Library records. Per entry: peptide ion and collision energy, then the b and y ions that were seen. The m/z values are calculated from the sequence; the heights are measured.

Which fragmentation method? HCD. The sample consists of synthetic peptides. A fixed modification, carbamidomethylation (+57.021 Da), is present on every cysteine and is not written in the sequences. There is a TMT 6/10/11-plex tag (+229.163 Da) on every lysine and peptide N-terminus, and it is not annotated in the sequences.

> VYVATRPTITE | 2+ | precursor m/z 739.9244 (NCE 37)
148.060	6 y1
249.108	20 y2
329.239	77 b1
362.192	3 y3
460.282	28 b6^2
492.302	54 b2
508.808	1 b7^2
559.332	10 b8^2
560.293	23 y5
591.370	51 b3
615.874	7 b9^2
662.407	55 b4
666.398	14 b10^2
716.394	7 y6
763.455	24 b5
817.441	11 y7
888.479	32 y8
919.556	3 b6
987.547	31 y9
1150.610	100 y10

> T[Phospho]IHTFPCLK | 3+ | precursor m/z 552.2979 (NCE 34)
325.199	6 y3^2
331.167	40 b3^2
373.725	97 y4^2
376.276	34 y1
381.691	35 b4^2
411.184	8 b1
447.259	11 y5^2
455.225	7 b5^2
489.360	38 y2
503.752	1 b6^2
524.268	4 b2
566.313	1 y7^2
583.767	2 b7^2
649.390	36 y3
661.327	8 b3
746.443	100 y4
893.512	7 y5
909.443	2 b5
994.559	3 y6

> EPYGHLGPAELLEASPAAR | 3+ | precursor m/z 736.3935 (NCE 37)
175.119	19 y1
246.156	1 y2
317.193	1 y3
359.213	33 b1
407.208	61 b5^2
414.246	11 y4
456.266	5 b2
463.750	10 b6^2
492.261	27 b7^2
501.278	11 y5
540.787	5 b8^2
572.315	28 y6
576.306	13 b9^2
619.329	13 b3
640.827	29 b10^2
676.350	100 b4
697.369	11 b11^2
701.358	34 y7
753.911	2 b12^2
813.409	33 b5
814.442	48 y8
818.433	3 b13^2
926.493	11 b6
927.526	30 y9
983.515	10 b7
1056.568	15 y10
1127.605	10 y11
1224.658	22 y12
1281.680	38 y13
1394.764	8 y14

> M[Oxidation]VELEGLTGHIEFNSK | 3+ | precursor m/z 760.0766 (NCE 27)
376.276	20 y1
377.206	4 b1
463.308	19 y2
552.306	24 y7^2
577.351	29 y3
580.817	19 y8^2
605.317	4 b3
631.341	16 y9^2
656.842	100 b10^2
713.384	59 b11^2
716.393	16 y11^2
718.401	7 b4
724.419	43 y4
777.905	48 b12^2
837.457	9 y13^2
847.443	9 b5
851.440	15 b13^2
853.462	82 y5
904.465	7 b6
908.461	6 b14^2
951.512	6 y15^2
951.977	4 b15^2
966.546	32 y6
1017.549	7 b7
1118.596	5 b8
1160.626	5 y8
1175.618	14 b9

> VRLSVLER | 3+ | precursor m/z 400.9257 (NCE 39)
175.119	100 y1
209.126	2 y3^2
243.174	31 b2^2
299.716	3 b3^2
304.162	19 y2
329.239	33 b1
343.232	19 b4^2
392.766	27 b5^2
417.246	64 y3
436.769	6 y7^2
449.308	23 b6^2
485.340	2 b2
513.829	23 b7^2
516.314	27 y4
603.346	43 y5
685.456	3 b4
716.430	19 y6
784.524	7 b5
872.531	2 y7

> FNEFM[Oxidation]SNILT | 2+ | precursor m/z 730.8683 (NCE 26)
233.150	48 y2
491.282	7 b2
620.324	30 b3
767.393	67 b4
914.428	70 b5
1001.460	22 b6
1115.503	100 b7
1228.587	74 b8

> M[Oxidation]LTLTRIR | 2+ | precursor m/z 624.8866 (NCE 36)
175.119	100 y1
288.203	29 y2
329.722	8 y5^2
377.206	22 b1
380.245	2 y6^2
436.787	11 y7^2
444.304	12 y3
481.289	14 b6^2
490.290	30 b2
537.831	6 b7^2
545.352	11 y4
591.337	18 b3
658.436	27 y5
704.421	9 b4
759.484	32 y6
805.469	5 b5
872.568	49 y7
961.570	6 b6

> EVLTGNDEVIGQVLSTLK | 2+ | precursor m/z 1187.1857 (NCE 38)
359.213	98 b1
376.276	71 y1
458.281	100 b2
489.360	34 y2
571.365	77 b3
590.407	38 y3
672.413	38 b4
677.440	62 y4
729.434	13 b5
790.524	44 y5
843.477	13 b6
889.592	24 y6
958.504	53 b7
1017.651	8 y7
1074.672	47 y8
1087.547	55 b8
1186.615	51 b9
1286.824	9 y10
1299.699	25 b10
1356.721	9 b11
1415.867	9 y11
1484.779	12 b12
1583.848	6 b13
1701.958	5 y14

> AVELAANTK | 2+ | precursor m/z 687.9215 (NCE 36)
301.207	79 b1
376.276	40 y1
400.276	53 b2
477.323	32 y2
529.318	100 b3
591.366	38 y3
642.402	62 b4
662.403	57 y4
713.440	60 b5
733.441	62 y5
784.477	34 b6
846.525	38 y6
898.520	19 b7
975.567	38 y7
999.567	9 b8
1074.636	30 y8

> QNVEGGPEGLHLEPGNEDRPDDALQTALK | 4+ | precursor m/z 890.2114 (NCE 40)
358.229	23 b1
376.276	10 y1
472.272	33 b2
489.360	2 y2
560.397	2 y3
571.340	38 b3
650.869	1 y10^2
674.346	35 b11^2
700.383	51 b4
728.920	100 y11^2
730.888	10 b12^2
757.404	27 b5
786.433	13 y12^2
789.503	2 y5
795.410	14 b13^2
814.426	90 b6
872.447	3 b15^2
902.587	2 y6
907.976	4 y14^2
936.487	5 y15^2
973.624	9 y7
985.013	23 y16^2
993.990	2 b17^2
1040.521	33 b8
1049.534	2 y17^2
1051.503	4 b18^2
1088.651	6 y8
1097.542	91 b9
1210.627	77 b10
1300.731	18 y10
1347.685	4 b11
1456.832	30 y11
1571.859	3 y12

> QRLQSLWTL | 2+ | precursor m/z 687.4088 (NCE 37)
132.102	12 y1
233.150	48 y2
358.229	7 b1
378.240	12 b4^2
419.229	7 y3
421.756	53 b5^2
478.298	91 b6^2
514.330	9 b2
571.338	100 b7^2
621.861	59 b8^2
627.414	5 b3
755.473	7 b4
842.505	24 b5
955.589	66 b6
1016.589	5 y8
1141.668	23 b7

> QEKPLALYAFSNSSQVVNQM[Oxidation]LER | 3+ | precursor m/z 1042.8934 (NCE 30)
175.119	9 y1
304.162	5 y2
358.229	3 b1
417.246	5 y3
422.768	6 b3^2
471.295	2 b4^2
487.271	5 b2
527.837	9 b5^2
563.355	27 b6^2
564.281	5 y4
619.897	55 b7^2
692.340	8 y5
701.429	62 b8^2
736.948	100 b9^2
806.383	24 y6
810.482	52 b10^2
827.896	2 y14^2
844.529	8 b3
853.998	29 b11^2
905.451	24 y7
911.019	26 b12^2
954.535	26 b13^2
998.051	12 b14^2
1004.519	18 y8
1054.666	3 b5
1062.080	27 b15^2
1111.615	30 b16^2
1125.703	8 b6
1132.578	11 y9
1161.149	21 b17^2
1218.170	6 b18^2
1219.610	15 y10
1238.787	9 b7
1282.200	6 b19^2
1306.642	14 y11
1320.704	2 y21^2
1355.717	2 b20^2
1401.851	9 b8
1420.685	9 y12
1472.888	8 b9
1476.781	5 b22^2
1507.717	14 y13
1619.956	3 b10
1654.785	8 y14
1725.823	5 y15

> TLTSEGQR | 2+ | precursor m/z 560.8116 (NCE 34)
175.119	95 y1
331.218	33 b1
360.199	89 y3
444.302	33 b2
545.350	25 b3
632.382	30 b4
677.321	22 y6
761.424	100 b5
790.405	39 y7
818.446	43 b6
946.504	49 b7

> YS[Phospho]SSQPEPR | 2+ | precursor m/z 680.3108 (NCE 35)
175.119	11 y1
272.172	100 y2
393.234	11 b1
498.267	17 y4
560.232	3 b2
626.326	4 y5
647.264	1 b3
713.358	4 y6
800.390	14 y7
862.355	6 b5
1088.450	9 b7